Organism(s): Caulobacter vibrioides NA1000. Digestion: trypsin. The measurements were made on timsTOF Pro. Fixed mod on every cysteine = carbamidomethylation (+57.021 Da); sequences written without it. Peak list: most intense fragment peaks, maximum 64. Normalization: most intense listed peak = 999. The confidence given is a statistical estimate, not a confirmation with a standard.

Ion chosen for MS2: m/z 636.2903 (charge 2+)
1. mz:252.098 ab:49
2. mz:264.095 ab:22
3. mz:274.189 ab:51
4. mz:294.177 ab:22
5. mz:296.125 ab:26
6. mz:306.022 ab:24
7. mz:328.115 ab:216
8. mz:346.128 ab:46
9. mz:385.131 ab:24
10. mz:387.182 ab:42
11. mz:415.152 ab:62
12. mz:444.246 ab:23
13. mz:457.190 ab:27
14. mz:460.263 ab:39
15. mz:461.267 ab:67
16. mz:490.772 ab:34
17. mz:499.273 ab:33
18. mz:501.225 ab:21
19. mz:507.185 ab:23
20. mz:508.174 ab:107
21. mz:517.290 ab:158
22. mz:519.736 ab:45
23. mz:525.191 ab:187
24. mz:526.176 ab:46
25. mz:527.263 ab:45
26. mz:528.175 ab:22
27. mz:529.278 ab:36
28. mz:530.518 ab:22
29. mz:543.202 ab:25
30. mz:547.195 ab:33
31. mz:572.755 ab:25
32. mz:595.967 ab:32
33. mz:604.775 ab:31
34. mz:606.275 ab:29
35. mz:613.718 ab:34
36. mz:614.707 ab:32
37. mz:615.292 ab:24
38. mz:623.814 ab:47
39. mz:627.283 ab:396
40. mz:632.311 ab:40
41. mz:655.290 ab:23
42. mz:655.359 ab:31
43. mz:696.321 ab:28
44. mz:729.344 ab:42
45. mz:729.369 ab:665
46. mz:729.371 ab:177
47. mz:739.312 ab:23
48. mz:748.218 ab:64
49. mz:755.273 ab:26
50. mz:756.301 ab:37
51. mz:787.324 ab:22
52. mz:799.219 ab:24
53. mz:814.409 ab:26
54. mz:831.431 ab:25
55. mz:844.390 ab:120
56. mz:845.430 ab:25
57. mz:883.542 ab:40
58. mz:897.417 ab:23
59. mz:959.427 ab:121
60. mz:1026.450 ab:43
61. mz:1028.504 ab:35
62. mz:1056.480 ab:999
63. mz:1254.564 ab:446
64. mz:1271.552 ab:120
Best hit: QSPDDPDGWVR [confident, 99%]
PTMs: none | Elemental formula: C54H78N16O20 | Monoisotopic mass: 1270.5578 Da | Neutral mass: 1270.566 Da | Stretches of unproven order: Q1-S2, V10-R11
Peak annotations:
274.189	y2
296.125	b3-NH3
328.115	int PDD
460.263	y3
499.273	y4-H2O
517.290	y4
519.736	y9-H2O^2+
525.191	b5-H2O
526.176	b5-NH3
543.202	b5
615.292	y5-NH3
627.283	parent-H2O^2+
632.311	y5
729.369	y6
755.273	b7
844.390	y7
959.427	y8
1056.480	y9